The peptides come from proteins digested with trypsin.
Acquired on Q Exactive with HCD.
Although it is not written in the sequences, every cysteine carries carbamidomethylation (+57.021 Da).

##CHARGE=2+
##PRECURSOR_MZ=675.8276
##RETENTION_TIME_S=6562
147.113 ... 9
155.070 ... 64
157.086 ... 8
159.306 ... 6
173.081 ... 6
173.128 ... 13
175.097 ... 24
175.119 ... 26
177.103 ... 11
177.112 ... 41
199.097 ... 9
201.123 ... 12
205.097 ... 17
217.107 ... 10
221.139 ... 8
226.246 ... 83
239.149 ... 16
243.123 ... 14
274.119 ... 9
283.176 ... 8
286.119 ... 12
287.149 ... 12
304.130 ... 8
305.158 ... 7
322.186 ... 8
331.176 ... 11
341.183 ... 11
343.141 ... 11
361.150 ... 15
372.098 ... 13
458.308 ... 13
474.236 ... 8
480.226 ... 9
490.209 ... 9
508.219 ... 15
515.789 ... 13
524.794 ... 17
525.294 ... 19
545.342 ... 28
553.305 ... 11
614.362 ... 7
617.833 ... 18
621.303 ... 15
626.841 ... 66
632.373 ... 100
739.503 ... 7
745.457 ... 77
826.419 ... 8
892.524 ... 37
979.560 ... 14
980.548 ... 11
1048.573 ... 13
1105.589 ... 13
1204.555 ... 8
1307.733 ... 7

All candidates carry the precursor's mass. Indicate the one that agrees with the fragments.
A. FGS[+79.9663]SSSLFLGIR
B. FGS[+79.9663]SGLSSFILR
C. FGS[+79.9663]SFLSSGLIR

Answer: C

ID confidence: confident, 98%
What each peak is: int(LS-CO) = 173.128 | y1 = 175.119 | a2 = 177.103 | int(LS) = 201.123 | b2 = 205.097 | b3-H3PO4 = 274.119 | b4-H3PO4 = 361.150 | b3 = 372.098 | y4 = 458.308 | b5-H3PO4 = 508.219 | y10-H3PO4(2+) = 524.794 | y10-H3PO4(2+) iso1 = 525.294 | y5 = 545.342 | y11-H3PO4(2+) = 553.305 | y6-H2O = 614.362 | b6-H3PO4 = 621.303 | parent-H3PO4(2+) = 626.841 | y6 = 632.373 | y7 = 745.457 | y8 = 892.524 | y9 = 979.560 | y10-H3PO4 = 1048.573 | y11-H3PO4 = 1105.589